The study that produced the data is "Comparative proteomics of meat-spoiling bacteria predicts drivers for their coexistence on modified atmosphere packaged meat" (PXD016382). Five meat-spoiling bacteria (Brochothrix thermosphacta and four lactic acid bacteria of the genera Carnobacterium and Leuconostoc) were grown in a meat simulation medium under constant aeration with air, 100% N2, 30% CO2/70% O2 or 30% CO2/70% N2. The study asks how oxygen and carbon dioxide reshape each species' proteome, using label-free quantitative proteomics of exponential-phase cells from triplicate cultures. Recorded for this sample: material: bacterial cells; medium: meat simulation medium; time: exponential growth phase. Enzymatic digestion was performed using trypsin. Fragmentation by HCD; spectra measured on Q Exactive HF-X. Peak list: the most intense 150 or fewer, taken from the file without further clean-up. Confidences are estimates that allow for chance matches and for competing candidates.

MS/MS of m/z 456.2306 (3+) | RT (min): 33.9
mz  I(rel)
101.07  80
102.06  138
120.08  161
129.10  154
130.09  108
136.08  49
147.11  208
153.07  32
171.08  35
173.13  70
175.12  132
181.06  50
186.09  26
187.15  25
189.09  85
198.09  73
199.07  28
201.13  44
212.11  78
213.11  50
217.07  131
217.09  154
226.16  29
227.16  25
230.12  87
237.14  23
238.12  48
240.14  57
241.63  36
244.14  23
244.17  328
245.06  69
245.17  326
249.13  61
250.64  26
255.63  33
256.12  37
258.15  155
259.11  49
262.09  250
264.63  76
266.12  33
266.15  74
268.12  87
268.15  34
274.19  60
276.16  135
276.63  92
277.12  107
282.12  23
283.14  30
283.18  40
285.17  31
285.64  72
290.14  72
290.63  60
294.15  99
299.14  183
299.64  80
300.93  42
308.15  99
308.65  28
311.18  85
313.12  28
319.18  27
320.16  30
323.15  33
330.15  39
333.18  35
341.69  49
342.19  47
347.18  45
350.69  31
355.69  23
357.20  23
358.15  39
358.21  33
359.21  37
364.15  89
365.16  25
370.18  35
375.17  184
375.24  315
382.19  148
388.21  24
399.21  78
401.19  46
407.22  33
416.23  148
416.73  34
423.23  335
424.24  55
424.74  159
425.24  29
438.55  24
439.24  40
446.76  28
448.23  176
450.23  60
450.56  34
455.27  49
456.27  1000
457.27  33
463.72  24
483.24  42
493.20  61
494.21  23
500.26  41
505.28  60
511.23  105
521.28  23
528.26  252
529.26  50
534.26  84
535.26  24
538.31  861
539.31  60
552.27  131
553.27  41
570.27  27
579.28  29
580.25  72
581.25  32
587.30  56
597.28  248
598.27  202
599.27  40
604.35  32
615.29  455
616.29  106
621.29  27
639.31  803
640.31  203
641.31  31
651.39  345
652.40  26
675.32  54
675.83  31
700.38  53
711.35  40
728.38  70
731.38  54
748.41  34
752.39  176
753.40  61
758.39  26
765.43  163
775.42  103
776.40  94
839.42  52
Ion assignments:
y1: 147.11
y2: 276.16
y3: 423.23
y4: 552.27
y5: 639.31
y5 2+: 320.16
y6: 752.39
y7: 839.42
b2: 285.17
b3: 399.21
b4: 528.26
b4 2+: 264.63
b5: 615.29
b5 2+: 308.15
b6: 728.38
y1-H2O: 129.10
y1-NH3: 130.09
y2-H2O: 258.15
y4-H2O: 534.26
y5-H2O: 621.29
b2-NH3: 268.15
b3-NH3: 382.19
b4-NH3: 511.23
b4-H2O 2+: 255.63
b4-NH3 2+: 256.12
b5-H2O: 597.28
b5-NH3: 598.27
b5-H2O 2+: 299.14
b5-NH3 2+: 299.64
b6-NH3: 711.35
b6-H2O 2+: 355.69
b8-H2O 2+: 463.72
a1: 101.07
a4: 500.26
a5: 587.30
a6: 700.38
parent-H2O 3+: 450.23
int. SL-CO: 173.13
int. ES-CO: 189.09
int. ES-H2O: 199.07
int. SL: 201.13
int. ES: 217.09
int. EF-CO: 249.13
int. EF-H2O: 259.11
int. EF: 277.12
int. SEF: 364.15
immonium E: 102.06
immonium F: 120.08
b5 2+ iso1: 308.65
int. SEF iso1: 365.16
y3 iso1: 424.24
y3 iso2: 425.24
parent-H2O 3+ iso1: 450.56
b4 iso1: 529.26
y4 iso1: 553.27
b5-NH3 iso1: 599.27
b5 iso1: 616.29
y5 iso1: 640.31
y5 iso2: 641.31
y6 iso1: 753.40
Putative peptide: QRNESLSEFEK
Match confidence: 99%
Could also be: none found
PTMs: none
Formula: C57H91N17O22
Cleavages seen: 9 of 10
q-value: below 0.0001
Protein match: GatB/YqeY domain-containing protein (C122C_0576, A0A9Q3SWI0)
Location: 59-69
Organism: Leuconostoc gasicomitatum
Observed mass: 1365.670 Da
Likely co-fragmented peptide: M[Oxidation]NIYTVR, 2+, precursor 456.74. Ions: y1 175.12, b2 262.09, y2 274.19, b3 375.17, y3 375.24, y4 538.31, y5 651.39, y6 765.43